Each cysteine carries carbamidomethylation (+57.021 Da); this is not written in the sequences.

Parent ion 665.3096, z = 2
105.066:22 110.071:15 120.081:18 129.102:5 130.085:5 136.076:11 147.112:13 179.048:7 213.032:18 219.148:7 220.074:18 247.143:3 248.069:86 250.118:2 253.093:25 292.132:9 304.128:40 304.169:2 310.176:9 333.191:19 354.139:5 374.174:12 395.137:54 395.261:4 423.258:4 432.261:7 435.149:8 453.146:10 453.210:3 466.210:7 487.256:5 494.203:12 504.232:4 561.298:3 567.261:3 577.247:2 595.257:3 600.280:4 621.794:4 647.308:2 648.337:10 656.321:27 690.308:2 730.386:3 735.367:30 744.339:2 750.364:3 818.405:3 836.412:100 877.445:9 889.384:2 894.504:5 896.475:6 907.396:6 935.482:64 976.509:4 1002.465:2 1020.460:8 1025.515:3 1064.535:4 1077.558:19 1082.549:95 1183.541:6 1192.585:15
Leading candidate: SCFVTSSEVWK
Estimated confidence: near certain
Modified residues: only the fixed ones
Chemical formula: C59H88N14O19S
Error: -1.8 ppm
Intensity explained: 63%
Observed mass: 1328.605 Da
Identified fragments:
105.066 22 ?
110.071 15 ?
120.081 18 F immonium
129.102 5 y1-H2O
130.085 5 y1-NH3
136.076 11 ?
147.112 13 y1
179.048 7 ?
213.032 18 ?
219.148 7 FV-CO internal
220.074 18 a2
247.143 3 FV internal
248.069 86 b2
250.118 2 ?
253.093 25 ?
292.132 9 ?
304.128 40 ?
304.169 2 ?
310.176 9 ?
333.191 19 y2
354.139 5 ?
374.174 12 ?
395.137 54 b3
395.261 4 ?
423.258 4 ?
432.261 7 y3
435.149 8 ?
453.146 10 ?
453.210 3 ?
466.210 7 a4
487.256 5 ?
494.203 12 b4
504.232 4 ?
561.298 3 y4
567.261 3 a5
577.247 2 b5-H2O
595.257 3 b5
600.280 4 ?
621.794 4 y10 2+
647.308 2 ?
648.337 10 y5
656.321 27 ?
690.308 2 ?
730.386 3 ?
735.367 30 y6
744.339 2 ?
750.364 3 ?
818.405 3 y7-H2O
836.412 100 y7
877.445 9 ?
889.384 2 ?
894.504 5 ?
896.475 6 ?
907.396 6 ?
935.482 64 y8
976.509 4 ?
1002.465 2 ?
1020.460 8 ?
1025.515 3 ?
1064.535 4 y9-H2O
1077.558 19 ?
1082.549 95 y9
1183.541 6 ?
1192.585 15 ?

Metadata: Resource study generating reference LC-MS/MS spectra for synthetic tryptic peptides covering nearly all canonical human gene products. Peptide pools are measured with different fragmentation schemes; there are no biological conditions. Recorded for this sample: run type: standard. Fragmentation = HCD. Material: synthetic peptides.